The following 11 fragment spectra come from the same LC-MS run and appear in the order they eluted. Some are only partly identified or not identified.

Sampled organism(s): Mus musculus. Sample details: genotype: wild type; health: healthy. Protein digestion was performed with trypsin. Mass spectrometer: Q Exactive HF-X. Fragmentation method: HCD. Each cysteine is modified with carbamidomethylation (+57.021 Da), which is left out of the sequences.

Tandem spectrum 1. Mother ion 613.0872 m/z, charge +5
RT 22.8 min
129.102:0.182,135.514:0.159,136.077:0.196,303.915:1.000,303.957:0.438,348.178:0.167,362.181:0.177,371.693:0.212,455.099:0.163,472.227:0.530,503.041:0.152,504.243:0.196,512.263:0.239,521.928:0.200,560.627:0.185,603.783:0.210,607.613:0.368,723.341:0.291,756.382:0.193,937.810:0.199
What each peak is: nothing assigned
Ranked matches: unknown

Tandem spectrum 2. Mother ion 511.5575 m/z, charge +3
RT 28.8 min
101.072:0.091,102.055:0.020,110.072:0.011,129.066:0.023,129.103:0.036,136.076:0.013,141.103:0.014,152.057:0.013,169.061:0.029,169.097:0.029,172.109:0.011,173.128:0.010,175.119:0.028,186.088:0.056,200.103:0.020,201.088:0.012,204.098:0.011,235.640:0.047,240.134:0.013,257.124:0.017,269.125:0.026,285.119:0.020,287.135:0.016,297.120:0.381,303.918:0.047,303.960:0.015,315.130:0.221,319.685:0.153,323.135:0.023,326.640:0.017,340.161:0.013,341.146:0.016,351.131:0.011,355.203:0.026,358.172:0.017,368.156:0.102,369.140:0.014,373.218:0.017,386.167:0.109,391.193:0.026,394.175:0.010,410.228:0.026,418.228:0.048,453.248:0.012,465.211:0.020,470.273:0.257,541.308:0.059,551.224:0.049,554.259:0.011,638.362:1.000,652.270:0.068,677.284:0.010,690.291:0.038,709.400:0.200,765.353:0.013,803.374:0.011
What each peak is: nothing assigned
Ranked matches: no confident match
Some peaks fit a peptide that may have been co-isolated: EGQAPAPPTR, 2+, precursor 512.26. Ions: 175.12 = y(1)+; 315.13 = b(3)+; 373.22 = y(3)+; 386.17 = b(4)+; 470.27 = y(4)+; 541.31 = y(5)+; 554.26 = b(6)+; 638.36 = y(6)+; 709.40 = y(7)+

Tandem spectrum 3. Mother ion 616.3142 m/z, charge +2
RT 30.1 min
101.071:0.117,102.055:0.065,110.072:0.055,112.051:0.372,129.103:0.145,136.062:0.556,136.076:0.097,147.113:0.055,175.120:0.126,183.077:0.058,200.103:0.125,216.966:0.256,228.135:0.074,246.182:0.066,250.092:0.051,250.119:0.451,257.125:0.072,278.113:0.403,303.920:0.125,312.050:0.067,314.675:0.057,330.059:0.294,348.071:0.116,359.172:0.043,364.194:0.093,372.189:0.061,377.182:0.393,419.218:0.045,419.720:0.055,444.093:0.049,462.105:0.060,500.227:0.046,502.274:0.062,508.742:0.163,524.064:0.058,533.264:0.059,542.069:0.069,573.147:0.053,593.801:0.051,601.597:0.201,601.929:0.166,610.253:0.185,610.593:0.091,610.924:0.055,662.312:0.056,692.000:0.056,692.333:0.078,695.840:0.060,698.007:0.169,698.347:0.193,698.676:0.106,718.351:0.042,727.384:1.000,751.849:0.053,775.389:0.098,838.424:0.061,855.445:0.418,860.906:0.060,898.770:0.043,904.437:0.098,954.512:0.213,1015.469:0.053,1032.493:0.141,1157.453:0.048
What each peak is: 175.12 = y(1)+ +R; 502.27 = y(4)+ +AQQ; 727.38 = y(6)+ +PQ; 364.19 = y(6)++; 855.45 = y(7)+ +Q; 954.51 = y(8)+ +V; 278.11 = b(2)+ +NY; 377.18 = b(3)+ +V; 838.42 = y(7)-NH3+; 359.17 = b(3)-H2O+; 250.12 = a(2)+; 101.07 = imm Q; 136.08 = imm Y
Ranked matches:
  NYVQPQAQQR	probable
Modifications: none
Share of listed intensity explained: 39%
Taxon: Mus musculus
Looks chimeric with: AQQELEEQTR, 2+, precursor 616.30. Ions: 200.10 = b(2)+; 533.26 = y(4)+; 662.31 = y(5)+; 904.44 = y(7)+; 1032.49 = y(8)+

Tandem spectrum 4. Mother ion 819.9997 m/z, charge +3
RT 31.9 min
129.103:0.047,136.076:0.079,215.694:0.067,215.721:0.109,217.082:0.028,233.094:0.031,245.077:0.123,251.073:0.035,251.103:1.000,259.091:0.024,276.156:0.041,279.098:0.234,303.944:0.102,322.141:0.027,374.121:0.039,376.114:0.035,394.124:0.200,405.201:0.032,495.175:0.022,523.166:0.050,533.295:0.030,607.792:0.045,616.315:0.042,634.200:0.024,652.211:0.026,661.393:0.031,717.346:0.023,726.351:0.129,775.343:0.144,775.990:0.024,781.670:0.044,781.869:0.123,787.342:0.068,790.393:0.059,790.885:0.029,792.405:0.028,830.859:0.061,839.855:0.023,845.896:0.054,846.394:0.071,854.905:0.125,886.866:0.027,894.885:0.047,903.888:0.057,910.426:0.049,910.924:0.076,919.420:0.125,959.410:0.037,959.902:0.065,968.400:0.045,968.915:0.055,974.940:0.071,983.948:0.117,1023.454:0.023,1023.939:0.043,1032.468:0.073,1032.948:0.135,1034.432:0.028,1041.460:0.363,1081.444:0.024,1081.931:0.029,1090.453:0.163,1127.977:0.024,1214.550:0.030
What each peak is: nothing assigned
Ranked matches: not identified

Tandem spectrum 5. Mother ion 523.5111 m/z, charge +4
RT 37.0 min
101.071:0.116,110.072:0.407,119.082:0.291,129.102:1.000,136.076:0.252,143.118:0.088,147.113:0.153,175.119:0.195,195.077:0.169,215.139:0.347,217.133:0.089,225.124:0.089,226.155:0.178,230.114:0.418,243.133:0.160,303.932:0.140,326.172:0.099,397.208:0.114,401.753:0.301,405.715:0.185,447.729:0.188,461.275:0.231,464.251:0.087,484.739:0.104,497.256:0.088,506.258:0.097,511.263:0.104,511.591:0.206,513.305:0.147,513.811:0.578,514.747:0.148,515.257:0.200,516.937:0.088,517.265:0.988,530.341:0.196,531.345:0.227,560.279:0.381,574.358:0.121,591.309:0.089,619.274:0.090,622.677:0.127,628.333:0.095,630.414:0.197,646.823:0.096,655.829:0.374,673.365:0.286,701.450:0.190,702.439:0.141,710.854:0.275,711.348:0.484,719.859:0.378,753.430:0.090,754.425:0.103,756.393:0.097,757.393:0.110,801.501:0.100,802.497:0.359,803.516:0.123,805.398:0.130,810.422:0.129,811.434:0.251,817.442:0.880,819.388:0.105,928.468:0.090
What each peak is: nothing assigned
Ranked matches: no confident match
Some peaks fit a peptide that may have been co-isolated: KQEELQHLEQQR, 3+, precursor 522.61. Ions: 175.12 = y(1)+; 560.28 = y(4)+; 628.33 = b(5)+; 673.37 = y(5)+; 756.39 = b(6)+; 810.42 = y(6)+

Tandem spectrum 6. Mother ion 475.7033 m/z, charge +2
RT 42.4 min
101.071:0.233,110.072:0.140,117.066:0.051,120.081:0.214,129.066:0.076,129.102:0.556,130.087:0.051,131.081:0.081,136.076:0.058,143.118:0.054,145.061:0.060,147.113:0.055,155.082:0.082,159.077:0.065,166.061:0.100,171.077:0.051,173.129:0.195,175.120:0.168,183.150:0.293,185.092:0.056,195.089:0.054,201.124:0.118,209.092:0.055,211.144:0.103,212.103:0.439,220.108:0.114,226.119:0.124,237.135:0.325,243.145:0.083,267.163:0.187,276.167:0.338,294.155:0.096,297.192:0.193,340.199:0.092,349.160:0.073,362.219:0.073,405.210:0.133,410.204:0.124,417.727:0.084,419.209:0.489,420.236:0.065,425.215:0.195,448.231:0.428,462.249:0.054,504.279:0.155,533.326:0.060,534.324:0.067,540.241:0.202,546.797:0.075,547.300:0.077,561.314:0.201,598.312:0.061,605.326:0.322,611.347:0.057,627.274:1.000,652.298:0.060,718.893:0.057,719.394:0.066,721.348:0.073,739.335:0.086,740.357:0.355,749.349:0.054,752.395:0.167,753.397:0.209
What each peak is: nothing assigned
Ranked matches: unassigned
Some peaks fit a peptide that may have been co-isolated: GGPLSDSYR, 2+, precursor 476.23. Ions: 175.12 = y(1)+; 212.10 = b(3)+; 425.22 = y(3)+; 540.24 = y(4)+; 627.27 = y(5)+; 740.36 = y(6)+

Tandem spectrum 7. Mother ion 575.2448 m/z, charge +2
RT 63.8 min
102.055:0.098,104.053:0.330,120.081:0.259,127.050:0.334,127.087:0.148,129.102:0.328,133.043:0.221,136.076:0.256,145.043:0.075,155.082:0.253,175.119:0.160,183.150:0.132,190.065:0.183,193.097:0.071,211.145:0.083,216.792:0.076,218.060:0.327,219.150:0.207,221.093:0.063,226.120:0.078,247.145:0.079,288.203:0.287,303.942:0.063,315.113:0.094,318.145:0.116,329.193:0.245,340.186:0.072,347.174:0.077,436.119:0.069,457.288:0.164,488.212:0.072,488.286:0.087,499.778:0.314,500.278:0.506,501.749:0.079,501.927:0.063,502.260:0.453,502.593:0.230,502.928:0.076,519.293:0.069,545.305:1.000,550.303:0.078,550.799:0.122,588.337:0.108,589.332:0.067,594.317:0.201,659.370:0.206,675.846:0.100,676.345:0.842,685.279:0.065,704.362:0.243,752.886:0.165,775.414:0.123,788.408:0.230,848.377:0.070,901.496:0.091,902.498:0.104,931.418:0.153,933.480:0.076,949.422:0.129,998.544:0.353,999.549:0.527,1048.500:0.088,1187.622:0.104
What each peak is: nothing assigned
Ranked matches: no confident match

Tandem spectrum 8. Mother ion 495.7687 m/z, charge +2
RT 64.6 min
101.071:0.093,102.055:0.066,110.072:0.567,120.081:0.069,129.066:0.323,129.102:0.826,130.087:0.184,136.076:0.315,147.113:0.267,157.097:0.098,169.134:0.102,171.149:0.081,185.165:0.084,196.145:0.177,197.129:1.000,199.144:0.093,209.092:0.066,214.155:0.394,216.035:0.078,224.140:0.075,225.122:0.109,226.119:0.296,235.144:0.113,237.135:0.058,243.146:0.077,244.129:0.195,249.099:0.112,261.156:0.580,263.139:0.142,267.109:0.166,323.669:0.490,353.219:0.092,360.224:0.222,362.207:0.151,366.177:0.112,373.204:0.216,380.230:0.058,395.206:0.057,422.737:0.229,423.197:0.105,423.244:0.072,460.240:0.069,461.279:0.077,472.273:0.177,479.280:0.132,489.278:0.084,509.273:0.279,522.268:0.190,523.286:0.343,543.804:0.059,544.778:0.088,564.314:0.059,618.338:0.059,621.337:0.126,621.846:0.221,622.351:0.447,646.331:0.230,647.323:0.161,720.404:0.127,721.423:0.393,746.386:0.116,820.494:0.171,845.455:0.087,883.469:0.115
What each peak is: nothing assigned
Ranked matches: none found
Some peaks fit a peptide that may have been co-isolated: QIGVEHVVVYVNK, 3+, precursor 495.28. Ions: 147.11 = y(1)+; 261.16 = y(2)+; 360.22 = y(3)+; 523.29 = y(4)+; 622.35 = y(5)+; 721.42 = y(6)+; 820.49 = y(7)+

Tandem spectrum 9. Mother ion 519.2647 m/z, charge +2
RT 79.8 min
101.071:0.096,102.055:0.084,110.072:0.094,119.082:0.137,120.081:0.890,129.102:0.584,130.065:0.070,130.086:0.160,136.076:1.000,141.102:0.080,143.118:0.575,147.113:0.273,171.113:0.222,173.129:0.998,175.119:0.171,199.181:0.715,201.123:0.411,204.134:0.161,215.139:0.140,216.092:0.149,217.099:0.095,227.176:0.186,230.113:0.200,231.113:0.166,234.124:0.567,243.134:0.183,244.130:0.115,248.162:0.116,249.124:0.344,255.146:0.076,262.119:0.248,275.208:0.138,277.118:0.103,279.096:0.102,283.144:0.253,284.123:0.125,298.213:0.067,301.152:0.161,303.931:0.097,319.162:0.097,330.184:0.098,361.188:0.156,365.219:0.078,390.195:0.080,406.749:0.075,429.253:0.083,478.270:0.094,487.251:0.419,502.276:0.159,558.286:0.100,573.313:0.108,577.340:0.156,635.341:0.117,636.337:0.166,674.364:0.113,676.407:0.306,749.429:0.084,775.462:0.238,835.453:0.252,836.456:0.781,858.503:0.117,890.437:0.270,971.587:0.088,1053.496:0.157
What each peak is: nothing assigned
Ranked matches: no confident match

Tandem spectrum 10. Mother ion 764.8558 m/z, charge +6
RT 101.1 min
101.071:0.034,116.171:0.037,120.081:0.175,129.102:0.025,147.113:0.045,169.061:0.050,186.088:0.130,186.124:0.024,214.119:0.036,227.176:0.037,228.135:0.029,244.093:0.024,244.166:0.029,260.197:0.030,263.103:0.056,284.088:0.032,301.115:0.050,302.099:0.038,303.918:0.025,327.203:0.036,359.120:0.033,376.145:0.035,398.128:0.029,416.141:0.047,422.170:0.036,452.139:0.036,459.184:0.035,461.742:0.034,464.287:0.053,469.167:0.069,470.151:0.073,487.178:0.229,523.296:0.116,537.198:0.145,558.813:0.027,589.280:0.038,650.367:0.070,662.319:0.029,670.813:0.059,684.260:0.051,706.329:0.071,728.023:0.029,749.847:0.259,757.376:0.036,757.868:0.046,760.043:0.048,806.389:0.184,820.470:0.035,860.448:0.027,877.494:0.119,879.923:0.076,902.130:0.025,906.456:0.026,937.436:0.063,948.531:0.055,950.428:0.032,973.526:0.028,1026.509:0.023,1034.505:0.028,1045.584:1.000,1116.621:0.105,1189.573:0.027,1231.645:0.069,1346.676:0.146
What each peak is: nothing assigned
Ranked matches: no confident match

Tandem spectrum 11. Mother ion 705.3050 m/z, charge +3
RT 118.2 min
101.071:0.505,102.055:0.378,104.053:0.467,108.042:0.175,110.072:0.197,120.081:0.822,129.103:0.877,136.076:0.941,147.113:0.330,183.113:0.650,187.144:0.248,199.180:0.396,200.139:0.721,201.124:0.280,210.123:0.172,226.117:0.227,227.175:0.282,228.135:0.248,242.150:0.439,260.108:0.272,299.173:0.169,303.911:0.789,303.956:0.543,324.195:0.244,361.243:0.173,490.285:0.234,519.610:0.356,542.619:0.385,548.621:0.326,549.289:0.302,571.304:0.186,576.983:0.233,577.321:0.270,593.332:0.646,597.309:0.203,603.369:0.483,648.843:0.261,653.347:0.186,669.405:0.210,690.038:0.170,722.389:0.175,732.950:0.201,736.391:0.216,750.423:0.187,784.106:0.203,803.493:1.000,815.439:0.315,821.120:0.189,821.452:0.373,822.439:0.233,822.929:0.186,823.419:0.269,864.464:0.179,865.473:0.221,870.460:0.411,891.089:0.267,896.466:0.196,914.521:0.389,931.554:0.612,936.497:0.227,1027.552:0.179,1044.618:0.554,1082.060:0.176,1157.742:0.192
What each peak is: nothing assigned
Ranked matches: no peptide assigned